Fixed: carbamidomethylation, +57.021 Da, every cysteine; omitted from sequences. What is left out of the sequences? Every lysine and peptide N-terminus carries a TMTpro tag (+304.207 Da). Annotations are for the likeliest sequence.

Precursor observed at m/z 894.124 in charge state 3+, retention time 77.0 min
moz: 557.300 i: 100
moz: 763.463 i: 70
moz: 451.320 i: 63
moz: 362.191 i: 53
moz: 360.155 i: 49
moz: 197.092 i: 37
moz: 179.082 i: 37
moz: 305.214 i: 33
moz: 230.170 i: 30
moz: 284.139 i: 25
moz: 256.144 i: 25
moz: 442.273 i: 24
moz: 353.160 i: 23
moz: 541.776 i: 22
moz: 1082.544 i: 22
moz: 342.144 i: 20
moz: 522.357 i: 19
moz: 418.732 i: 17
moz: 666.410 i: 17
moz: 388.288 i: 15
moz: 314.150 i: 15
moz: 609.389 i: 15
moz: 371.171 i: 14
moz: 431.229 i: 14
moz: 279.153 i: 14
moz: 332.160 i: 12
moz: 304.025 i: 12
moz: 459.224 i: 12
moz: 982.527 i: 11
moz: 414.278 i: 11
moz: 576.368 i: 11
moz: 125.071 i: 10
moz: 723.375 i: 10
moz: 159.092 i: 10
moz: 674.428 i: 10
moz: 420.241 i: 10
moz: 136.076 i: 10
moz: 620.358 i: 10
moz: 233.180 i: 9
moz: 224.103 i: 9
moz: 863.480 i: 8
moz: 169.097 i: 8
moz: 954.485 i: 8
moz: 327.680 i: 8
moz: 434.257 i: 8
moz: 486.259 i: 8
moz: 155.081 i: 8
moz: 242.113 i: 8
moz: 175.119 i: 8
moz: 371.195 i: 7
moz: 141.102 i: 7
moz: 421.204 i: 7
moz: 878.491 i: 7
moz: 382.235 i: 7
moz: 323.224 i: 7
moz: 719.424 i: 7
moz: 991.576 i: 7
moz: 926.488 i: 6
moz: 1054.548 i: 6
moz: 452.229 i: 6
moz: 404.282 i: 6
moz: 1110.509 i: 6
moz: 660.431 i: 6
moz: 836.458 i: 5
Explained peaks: -
ID: unidentified

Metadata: Sample: Rattus norvegicus. Male Wistar rats were fed the direct thyroid toxicant propylthiouracil or the indirect toxicant phenytoin at two doses for 2 or 4 weeks, or 4 weeks plus 2 weeks recovery, with vehicle-diet controls, to study thyroid toxicity by multi-omics. Liver and thyroid proteomes were measured in TMTpro 16-plex mixes, each combining treatment groups, controls and a pooled reference. The runs here are the two fractions of one liver TMT mix. Sample conditions: strain: Wistar (RjHan:WI), male; material: liver; fraction: 2. Protease used: trypsin. For these measurements the instrument was Q Exactive HF and fragmentation was done by HCD.